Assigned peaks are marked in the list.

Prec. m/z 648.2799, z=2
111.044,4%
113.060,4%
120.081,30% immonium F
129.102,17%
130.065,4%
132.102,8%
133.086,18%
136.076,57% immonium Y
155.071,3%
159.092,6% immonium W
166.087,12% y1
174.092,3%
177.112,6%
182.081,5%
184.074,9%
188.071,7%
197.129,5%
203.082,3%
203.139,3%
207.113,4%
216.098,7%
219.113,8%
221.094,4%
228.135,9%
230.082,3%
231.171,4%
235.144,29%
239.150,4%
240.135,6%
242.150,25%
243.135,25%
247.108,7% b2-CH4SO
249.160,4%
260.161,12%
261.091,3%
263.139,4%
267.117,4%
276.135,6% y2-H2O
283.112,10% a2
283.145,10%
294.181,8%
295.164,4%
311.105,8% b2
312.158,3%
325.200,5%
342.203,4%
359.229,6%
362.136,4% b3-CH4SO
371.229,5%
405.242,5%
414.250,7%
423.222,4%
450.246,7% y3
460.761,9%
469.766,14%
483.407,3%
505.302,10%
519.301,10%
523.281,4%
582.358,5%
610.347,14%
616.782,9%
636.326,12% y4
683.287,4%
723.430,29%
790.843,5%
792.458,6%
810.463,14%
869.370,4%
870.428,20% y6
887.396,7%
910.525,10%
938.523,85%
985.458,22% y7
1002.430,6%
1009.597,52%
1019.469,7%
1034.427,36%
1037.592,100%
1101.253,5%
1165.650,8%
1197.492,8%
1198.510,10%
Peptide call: M(ox)YDSFWRQF
Certainty: almost certain
Mods: oxidation on M1 | Formula: C61H78N14O16S | Calculated mass: 1294.5441 Da | Cleavages seen: 5 of 8 | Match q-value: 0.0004 | Source protein: Sestrin-1 (SESN1, Q9Y6P5) | Position in protein: 451-459 | Neutral mass: 1294.545 Da | Order not shown by the fragments: M1-Y2, S4-F5, R7-Q8

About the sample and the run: This one is from Homo sapiens. Experimental condition: material: primary tumor tissue (large intestine); clinical group: colorectal adenocarcinoma; extract: HLA class I peptides (W6/32 immunoprecipitation). No protease was added before measurement. Instrument used: Orbitrap Ascend.